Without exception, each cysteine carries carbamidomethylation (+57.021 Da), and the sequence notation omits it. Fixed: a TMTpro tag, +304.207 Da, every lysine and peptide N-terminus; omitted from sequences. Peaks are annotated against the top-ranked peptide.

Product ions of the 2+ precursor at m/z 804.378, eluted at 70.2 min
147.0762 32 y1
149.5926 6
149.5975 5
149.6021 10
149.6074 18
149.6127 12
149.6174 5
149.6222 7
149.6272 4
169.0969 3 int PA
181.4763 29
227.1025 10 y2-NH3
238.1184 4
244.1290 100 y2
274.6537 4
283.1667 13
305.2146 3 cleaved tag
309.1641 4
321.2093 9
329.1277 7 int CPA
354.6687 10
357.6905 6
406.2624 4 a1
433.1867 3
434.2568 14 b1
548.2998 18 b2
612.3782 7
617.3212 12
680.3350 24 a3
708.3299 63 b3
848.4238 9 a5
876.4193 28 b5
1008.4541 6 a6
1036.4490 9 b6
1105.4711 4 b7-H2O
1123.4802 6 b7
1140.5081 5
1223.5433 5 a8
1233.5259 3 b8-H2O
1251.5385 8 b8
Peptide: ENCPACSQLPQ, probability 0.99
Cleavages seen: 9 of 10
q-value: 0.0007
Observed mass: 1606.741 Da
Peptide ends: one end was not made by the enzyme

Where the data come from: Species listed for the study: Homo sapiens and Mus musculus. Conditions of this sample: run type: fraction series; material: hippocampus; tmt channels: wild type and Crbn knockout mice (4 each); fraction: 10. Proteolysis was carried out with trypsin. Mass spectrometer: Orbitrap Eclipse. Fragmentation method: HCD.